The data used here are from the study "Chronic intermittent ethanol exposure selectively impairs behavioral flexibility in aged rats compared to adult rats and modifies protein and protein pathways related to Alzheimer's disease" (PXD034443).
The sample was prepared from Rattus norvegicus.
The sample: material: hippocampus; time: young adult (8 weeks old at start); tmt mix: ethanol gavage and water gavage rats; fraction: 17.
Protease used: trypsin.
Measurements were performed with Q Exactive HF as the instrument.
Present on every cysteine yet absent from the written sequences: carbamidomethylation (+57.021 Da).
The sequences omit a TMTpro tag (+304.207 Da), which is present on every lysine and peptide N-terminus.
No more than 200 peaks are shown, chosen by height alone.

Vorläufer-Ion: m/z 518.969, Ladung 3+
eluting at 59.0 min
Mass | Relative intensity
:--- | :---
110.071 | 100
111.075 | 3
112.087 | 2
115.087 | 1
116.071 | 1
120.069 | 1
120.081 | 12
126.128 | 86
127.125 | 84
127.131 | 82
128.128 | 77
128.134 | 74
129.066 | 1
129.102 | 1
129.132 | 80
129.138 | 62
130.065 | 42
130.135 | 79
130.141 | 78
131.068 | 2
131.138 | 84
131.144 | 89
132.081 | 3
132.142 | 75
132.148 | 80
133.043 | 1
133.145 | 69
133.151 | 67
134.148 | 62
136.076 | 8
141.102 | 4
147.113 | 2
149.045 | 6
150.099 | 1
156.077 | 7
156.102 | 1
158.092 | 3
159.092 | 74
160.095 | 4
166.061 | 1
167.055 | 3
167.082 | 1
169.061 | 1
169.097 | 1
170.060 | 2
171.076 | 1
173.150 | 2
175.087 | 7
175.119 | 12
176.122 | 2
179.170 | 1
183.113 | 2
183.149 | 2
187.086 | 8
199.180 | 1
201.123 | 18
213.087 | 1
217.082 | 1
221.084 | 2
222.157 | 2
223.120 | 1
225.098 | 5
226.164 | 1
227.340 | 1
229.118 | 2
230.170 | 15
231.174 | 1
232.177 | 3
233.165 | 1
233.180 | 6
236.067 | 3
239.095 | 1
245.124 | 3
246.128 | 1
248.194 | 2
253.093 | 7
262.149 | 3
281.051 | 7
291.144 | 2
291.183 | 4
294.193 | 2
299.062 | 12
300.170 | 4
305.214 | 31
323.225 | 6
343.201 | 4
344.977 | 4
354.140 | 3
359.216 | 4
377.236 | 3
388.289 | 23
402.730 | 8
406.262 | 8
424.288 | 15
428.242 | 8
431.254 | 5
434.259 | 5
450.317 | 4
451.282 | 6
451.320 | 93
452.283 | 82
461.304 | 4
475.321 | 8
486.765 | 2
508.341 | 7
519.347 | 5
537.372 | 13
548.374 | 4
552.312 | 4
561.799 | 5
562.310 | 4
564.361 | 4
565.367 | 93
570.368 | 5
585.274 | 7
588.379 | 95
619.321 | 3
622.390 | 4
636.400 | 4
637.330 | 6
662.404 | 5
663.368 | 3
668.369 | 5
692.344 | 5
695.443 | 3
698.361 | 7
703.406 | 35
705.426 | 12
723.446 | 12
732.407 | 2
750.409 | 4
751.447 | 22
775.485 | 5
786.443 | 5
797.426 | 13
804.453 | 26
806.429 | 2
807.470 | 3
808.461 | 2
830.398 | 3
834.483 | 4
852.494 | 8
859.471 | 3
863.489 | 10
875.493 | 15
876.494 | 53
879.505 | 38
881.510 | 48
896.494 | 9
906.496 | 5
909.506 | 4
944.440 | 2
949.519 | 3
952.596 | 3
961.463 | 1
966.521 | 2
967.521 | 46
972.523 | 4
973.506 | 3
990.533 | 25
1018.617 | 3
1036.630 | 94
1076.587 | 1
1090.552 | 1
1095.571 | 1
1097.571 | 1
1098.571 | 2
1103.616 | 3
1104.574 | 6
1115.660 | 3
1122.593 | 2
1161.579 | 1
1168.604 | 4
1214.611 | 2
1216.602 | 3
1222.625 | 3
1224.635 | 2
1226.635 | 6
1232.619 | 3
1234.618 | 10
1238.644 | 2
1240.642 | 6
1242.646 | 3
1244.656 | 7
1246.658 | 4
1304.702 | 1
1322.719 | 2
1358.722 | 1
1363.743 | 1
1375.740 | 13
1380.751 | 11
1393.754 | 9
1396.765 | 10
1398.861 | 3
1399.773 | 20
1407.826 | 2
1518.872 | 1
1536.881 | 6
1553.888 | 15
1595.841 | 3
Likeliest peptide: FIWTN(deam)HK [confident]
PTMs: deamidation on N5; Monoisotopic mass: 1553.8851 Da; Cleavages seen: 6 of 6; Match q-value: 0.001
What each peak is:
110.071,H immonium
111.075,H immonium isotope
120.081,F immonium
126.128,reporter ion
127.125,reporter ion
127.131,reporter ion
128.128,reporter ion
128.134,reporter ion
129.132,reporter ion
129.138,reporter ion
130.135,reporter ion
130.141,reporter ion
131.138,reporter ion
131.144,reporter ion
132.142,reporter ion
132.148,reporter ion
133.145,reporter ion
133.151,reporter ion
134.148,reporter ion
159.092,W immonium
160.095,W immonium isotope
217.082,int(TN(deam))
225.098,int(N(deam)H-CO)
226.164,y1 2+
253.093,int(N(deam)H)
300.170,int(IW)
305.214,cleaved tag
354.140,int(TN(deam)H)
402.730,y4 2+
424.288,a1
451.320,y1
452.283,b1
486.765,y5-H2O 2+
537.372,a2
552.312,y6 2+
565.367,b2
570.368,y2-H2O
588.379,y2
703.406,y3
723.446,a3
751.447,b3
786.443,y4-H2O
804.453,y4
834.483,b4-H2O
852.494,b4
949.519,b5-H2O
967.521,b5
972.523,y5-H2O
973.506,y5-NH3
990.533,y5
1076.587,a6
1103.616,y6
1104.574,b6